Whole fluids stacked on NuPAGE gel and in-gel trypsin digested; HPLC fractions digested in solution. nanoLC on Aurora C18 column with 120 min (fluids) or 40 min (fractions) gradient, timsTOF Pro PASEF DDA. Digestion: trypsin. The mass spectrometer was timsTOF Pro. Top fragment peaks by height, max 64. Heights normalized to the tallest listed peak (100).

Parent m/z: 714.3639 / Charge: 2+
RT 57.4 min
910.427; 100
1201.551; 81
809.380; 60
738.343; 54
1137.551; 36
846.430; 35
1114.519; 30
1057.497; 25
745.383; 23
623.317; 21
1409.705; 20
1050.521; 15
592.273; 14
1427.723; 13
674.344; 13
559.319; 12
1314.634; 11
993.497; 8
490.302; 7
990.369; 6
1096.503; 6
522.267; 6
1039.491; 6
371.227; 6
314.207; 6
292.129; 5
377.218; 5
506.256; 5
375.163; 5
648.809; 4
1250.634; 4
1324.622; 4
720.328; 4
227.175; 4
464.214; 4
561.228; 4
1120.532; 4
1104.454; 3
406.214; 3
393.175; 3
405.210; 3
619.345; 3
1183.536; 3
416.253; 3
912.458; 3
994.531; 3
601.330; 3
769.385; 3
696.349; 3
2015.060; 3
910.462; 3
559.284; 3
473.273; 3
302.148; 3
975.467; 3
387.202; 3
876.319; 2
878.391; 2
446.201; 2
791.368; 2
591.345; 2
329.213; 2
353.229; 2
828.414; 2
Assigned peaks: 522.27 [y4], 623.32 [y5 +T], 738.34 [y6 +D], 809.38 [y7 +A], 910.43 [y8 +T], 1057.50 [y9 +F], 1114.52 [y10 +G], 1201.55 [y11 +S], 1314.63 [y12 +L], 227.18 [b2 +LL], 314.21 [b3 +S], 371.23 [b4 +G], 619.35 [b6 +FT], 559.32 [y5-CH4SO], 674.34 [y6-CH4SO], 720.33 [y6-H2O], 745.38 [y7-CH4SO], 791.37 [y7-H2O], 846.43 [y8-CH4SO], 993.50 [y9-CH4SO], 1039.49 [y9-H2O], 1050.52 [y10-CH4SO], 1096.50 [y10-H2O], 1137.55 [y11-CH4SO], 1183.54 [y11-H2O], 592.27 [y11-H2O++], 1250.63 [y12-CH4SO], 648.81 [y12-H2O++], 601.33 [b6-H2O], 975.47 [b10-H2O], 591.35 [a6], 1427.72 [prec], 292.13 [int(SGF)], 393.18 [int(SGFT)], 405.21 [int(LSGF)]
Assignment: LLSGFTADTSM(+15.99)LR (0.50) or ILSGFTADTSM(+15.99)LR (0.50)